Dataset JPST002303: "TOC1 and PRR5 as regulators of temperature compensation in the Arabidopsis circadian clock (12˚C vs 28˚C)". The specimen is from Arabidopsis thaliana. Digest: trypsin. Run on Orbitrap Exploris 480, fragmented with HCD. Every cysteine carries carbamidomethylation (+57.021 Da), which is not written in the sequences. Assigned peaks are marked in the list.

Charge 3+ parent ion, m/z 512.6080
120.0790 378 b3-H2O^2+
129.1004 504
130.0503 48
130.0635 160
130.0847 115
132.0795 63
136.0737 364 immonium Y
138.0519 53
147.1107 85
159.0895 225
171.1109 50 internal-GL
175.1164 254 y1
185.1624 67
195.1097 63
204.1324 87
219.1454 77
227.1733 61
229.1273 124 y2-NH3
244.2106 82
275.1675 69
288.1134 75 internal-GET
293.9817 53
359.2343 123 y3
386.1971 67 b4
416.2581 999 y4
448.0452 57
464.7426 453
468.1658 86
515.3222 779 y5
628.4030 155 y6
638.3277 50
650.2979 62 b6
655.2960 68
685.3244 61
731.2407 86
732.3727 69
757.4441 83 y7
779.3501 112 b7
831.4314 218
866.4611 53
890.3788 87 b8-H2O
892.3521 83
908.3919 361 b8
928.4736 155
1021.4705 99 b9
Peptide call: AKGETYEEIVGLAR, 99%
Modified residues: none; Molecular formula: C67H110N18O23; Bond coverage: 8 of 13; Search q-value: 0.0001; Measured neutral mass: 1534.802 Da